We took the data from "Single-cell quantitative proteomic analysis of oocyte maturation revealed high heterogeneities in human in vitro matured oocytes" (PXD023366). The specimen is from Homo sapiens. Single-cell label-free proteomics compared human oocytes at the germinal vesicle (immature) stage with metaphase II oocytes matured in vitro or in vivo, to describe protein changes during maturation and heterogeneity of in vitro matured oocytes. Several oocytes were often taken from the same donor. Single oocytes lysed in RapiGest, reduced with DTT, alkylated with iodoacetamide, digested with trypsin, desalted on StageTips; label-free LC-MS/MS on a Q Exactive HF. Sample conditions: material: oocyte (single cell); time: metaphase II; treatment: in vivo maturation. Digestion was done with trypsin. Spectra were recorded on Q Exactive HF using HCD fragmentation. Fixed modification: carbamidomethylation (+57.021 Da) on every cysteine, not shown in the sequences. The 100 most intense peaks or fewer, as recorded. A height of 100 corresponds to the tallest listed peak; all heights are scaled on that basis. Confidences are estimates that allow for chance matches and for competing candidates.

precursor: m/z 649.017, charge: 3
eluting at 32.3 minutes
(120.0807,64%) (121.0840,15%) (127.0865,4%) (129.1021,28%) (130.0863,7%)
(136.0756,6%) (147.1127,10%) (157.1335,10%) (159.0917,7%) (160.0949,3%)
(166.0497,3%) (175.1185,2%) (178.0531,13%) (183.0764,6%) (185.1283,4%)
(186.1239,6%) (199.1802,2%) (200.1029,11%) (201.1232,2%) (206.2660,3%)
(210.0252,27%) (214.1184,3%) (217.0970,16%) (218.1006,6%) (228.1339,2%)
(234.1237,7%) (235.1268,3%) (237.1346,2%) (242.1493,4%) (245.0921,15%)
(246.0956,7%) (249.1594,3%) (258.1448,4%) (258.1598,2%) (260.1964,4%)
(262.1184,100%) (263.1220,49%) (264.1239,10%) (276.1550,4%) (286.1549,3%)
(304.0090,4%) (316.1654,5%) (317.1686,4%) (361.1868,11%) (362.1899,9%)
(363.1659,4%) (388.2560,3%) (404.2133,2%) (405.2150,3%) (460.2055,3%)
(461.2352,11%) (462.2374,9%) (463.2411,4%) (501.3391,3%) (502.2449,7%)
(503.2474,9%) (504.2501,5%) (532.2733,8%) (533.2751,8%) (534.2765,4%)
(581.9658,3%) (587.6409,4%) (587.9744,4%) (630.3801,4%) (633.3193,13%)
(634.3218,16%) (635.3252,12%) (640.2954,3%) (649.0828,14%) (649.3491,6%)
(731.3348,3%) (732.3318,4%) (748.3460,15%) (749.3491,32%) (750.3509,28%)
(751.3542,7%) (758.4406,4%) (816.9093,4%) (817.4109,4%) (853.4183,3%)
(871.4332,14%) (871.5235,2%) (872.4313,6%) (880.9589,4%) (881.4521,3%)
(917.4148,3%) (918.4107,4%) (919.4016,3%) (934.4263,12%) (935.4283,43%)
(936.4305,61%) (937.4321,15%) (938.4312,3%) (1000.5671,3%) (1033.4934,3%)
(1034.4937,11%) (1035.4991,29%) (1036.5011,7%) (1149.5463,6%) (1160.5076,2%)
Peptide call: ALKDEEKMELQEIQLK
P(correct): 90%
PTMs: none
Explained intensity: 10%
Bonds covered: 10 of 15
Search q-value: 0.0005
Protein: Tropomyosin alpha-3 chain (TPM3, P06753)
Position in protein: 135-150
Observed mass: 1944.029 Da
Residues whose order the peaks leave open: A1-L2, D4-M8
Matched peaks: 129.1021 y1-H2O, 130.0863 y1-NH3, 147.1127 y1, 157.1335 a2, 185.1283 b2, 260.1964 y2, 388.2560 y3, 501.3391 y4, 587.6409 y14+++, 587.9744 y14+++ isotope, 630.3801 y5, 758.4406 y6, 816.9093 y13++, 817.4109 y13++ isotope, 871.5235 y7, 880.9589 y14++, 1000.5671 y8